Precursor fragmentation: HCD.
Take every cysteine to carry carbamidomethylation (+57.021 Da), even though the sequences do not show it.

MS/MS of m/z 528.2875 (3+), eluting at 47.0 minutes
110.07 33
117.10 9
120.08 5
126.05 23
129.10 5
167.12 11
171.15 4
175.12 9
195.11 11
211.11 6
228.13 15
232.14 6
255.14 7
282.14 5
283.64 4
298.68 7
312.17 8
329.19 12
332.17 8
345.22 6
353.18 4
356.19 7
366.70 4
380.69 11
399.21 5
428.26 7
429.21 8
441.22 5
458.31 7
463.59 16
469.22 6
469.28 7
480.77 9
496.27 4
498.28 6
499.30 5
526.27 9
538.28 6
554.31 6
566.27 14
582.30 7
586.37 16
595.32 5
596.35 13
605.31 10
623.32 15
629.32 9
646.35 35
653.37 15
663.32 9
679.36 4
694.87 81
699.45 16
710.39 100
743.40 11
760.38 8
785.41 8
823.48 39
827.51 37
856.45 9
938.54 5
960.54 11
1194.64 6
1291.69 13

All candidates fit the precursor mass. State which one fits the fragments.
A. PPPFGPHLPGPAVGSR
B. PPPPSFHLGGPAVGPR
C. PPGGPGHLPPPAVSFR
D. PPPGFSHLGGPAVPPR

The answer is B. How many b and y ions match? 6 for A, 21 for B, 5 for C and 6 for D.

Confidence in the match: secure
What each peak is: {"110.07": "immonium H", "120.08": "immonium F", "167.12": "a2", "175.12": "y1", "195.11": "b2", "228.13": "internal-LGG", "255.14": "y2-NH3", "282.14": "internal-PPS", "298.68": "y6++", "312.17": "y3-NH3", "329.19": "y3", "380.69": "b7++", "428.26": "y4", "429.21": "internal-PPSF", "463.59": "y14+++", "469.22": "internal-PSFH", "480.77": "y10++", "499.30": "y5", "526.27": "internal-PPPSF", "554.31": "y11++", "566.27": "internal-PPSFH", "582.30": "internal-PSFHL", "595.32": "a6", "596.35": "y6", "605.31": "b6-H2O", "623.32": "b6", "646.35": "y13++", "653.37": "y7", "663.32": "internal-PPPSFH", "679.36": "internal-PPSFHL", "694.87": "y14++", "710.39": "y8", "743.40": "y15++", "760.38": "b7", "823.48": "y9", "960.54": "y10", "1194.64": "y12", "1291.69": "y13"}